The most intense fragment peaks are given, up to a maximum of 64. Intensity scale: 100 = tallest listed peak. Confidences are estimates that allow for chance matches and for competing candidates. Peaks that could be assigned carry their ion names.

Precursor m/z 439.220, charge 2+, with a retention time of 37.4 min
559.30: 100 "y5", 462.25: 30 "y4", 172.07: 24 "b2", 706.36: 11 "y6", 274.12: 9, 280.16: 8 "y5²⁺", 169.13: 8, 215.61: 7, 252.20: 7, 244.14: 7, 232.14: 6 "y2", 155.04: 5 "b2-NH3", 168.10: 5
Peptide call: GNFPVMGR (99%)
Modifications: none; Monoisotopic mass: 876.4276 Da; Cleavages seen: 4 of 7; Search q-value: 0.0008; Taxon: Arabidopsis thaliana

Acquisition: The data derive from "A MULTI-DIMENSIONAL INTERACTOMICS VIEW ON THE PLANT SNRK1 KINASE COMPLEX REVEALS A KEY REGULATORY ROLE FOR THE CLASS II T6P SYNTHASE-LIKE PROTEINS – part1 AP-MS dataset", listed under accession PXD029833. The sample material stems from Arabidopsis thaliana. The peptides result from digestion with trypsin.